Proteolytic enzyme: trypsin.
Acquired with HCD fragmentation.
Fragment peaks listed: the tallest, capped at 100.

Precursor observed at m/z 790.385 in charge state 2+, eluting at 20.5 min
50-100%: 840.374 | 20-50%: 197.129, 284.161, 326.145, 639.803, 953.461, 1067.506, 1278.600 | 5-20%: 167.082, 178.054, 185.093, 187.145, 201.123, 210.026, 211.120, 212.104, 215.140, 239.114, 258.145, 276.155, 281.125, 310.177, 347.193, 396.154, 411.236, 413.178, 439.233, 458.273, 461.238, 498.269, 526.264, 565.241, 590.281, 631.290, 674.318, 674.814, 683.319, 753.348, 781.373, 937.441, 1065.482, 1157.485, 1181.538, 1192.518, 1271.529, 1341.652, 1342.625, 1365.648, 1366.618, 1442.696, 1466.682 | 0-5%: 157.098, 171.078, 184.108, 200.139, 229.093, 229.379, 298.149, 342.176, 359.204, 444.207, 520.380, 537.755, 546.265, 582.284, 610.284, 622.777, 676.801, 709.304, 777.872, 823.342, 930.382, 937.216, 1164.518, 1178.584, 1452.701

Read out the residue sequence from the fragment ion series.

With m/z 790.385 and charge 2+, the precursor has a neutral mass of 1578.755 Da.

The y ladder begins at 19.018 (water plus a proton) and is read from the C-terminus:
y2 276.155: +257.137 = a gap consistent with E + K, or R + T
y3 347.193: +71.038 = A
y4 461.238: +114.045 = N
y5 590.281: +129.043 = E
y6 753.348: +163.067 = Y
y7 840.374: +87.026 = S
y8 953.461: +113.087 = L/I
y9 1067.506: +114.045 = N
y10 1181.538: +114.032 = N
y11 1278.600: +97.062 = P
y12 1365.648: +87.048 = S
y13 1466.682: +101.034 = T
Interval from the last y ion to the full peptide (MH+): 113.08 = L/I

That gives LTSPNNLSYENA(257.137 Da); these steps do not settle the rest. I and L are not distinguished.

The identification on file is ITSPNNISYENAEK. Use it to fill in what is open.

257.137 Da is EK, whose residues add up to 257.138.
Calculated mass 1578.753 Da; observed 1578.755 Da.

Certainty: 0.99
Annotation: 157.10 is int SP-28, 167.08 is int SP-18, 184.11 is int PN-28, 185.09 is int SP, 187.15 is a2, 197.13 is b2-18, 201.12 is int IS, 212.10 is int PN, 215.14 is b2, 229.09 is int NN, 258.15 is y2-18, 276.16 is y2, 284.16 is b3-18, 326.15 is int PNN, 342.18 is int NNI, 347.19 is y3, 413.18 is int SPNN, 439.23 is int PNNI, 444.21 is y4-17, 461.24 is y4, 526.26 is int PNNIS, 590.28 is y5, 610.28 is b6-17, 631.29 is y11-17^2, 639.80 is y11^2, 674.32 is y12-18^2, 674.81 is y12-17^2, 683.32 is y12^2, 753.35 is y6, 781.37 is p-18^2, 823.34 is y7-17, 840.37 is y7, 953.46 is y8, 1067.51 is y9, 1164.52 is y10-17, 1181.54 is y10, 1278.60 is y11, 1365.65 is y12, 1466.68 is y13